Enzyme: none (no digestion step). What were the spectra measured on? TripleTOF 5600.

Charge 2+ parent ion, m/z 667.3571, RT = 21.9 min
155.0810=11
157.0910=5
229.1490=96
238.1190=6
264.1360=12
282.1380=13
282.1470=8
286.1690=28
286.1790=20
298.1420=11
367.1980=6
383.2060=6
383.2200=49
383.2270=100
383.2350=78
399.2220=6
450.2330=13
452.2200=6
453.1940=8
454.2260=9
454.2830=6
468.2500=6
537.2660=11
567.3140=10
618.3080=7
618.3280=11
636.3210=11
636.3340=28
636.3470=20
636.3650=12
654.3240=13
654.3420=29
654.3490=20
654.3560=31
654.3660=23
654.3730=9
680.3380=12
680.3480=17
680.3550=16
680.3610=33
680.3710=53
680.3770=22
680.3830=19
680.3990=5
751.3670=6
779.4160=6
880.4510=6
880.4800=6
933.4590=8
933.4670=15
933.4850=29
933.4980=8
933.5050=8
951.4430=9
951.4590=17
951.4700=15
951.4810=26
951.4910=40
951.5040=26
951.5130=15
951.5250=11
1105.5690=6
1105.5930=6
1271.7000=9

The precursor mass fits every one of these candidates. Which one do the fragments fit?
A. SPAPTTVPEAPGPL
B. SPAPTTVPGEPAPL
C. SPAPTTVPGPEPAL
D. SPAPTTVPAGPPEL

Answer: A, SPAPTTVPEAPGPL. Number of matched b and y ions: 12 for A, 7 for B, 5 for C and 5 for D.

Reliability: 99%
Fragment annotation:
  157.0910 a2
  229.1490 y2
  238.1190 b3-H2O
  286.1790 y3
  298.1420 internal PEA
  367.1980 internal PAPT
  383.2270 y4
  399.2220 internal PTTV
  452.2200 internal PEAPG
  454.2260 b5
  454.2830 y5
  468.2500 internal PAPTT
  537.2660 b6-H2O
  567.3140 internal PAPTTV
  636.3340 b7-H2O
  654.3490 b7
  680.3610 y7
  779.4160 y8
  880.4510 b9
  880.4800 y9
  933.4670 b10-H2O
  951.4810 b10
  1105.5690 b12